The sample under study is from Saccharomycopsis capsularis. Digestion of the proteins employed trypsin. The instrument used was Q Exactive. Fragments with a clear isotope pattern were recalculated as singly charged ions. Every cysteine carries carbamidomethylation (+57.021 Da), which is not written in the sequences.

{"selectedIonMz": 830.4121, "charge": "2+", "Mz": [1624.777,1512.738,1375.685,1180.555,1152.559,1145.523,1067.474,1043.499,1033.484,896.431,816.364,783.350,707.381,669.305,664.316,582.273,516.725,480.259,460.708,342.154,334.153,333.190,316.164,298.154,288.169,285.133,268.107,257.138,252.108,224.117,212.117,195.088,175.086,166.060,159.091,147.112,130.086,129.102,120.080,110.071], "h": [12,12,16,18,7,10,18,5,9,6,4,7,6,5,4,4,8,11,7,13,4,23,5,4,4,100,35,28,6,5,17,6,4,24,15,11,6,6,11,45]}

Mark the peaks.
{"y1+": 147.112, "y2+": 333.190, "y3+": 480.259, "y5+": 707.381, "y12+": 1375.685, "y13+": 1512.738, "b2+": 285.133, "b3+": 342.154, "b10+": 1067.474, "b11+": 1180.555, "b12++": 664.316, "y1-H2O+": 129.102, "y1-NH3+": 130.086, "y2-NH3+": 316.164, "b11-NH3++": 582.273, "a2+": 257.138, "a11+": 1152.559, "int(HG)": 195.088, "int(NH)": 252.108, "int(FW)": 334.153, "immonium H": 110.071, "immonium F": 120.080, "immonium W": 159.091}

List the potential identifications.
FHGGGFVNHNLFWK
Probability: 0.99
Next best: none

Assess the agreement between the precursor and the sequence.
Referenced to the computed m/z of 830.4126, the error is -0.6 ppm.

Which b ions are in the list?
b2, b3, b10, b11 and b12.

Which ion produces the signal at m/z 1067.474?
The ion observed at m/z 1067.474 is b10+. It represents the first 10 residues (FHGGGFVNHN), charge 1+.

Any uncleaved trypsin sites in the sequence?
It has none.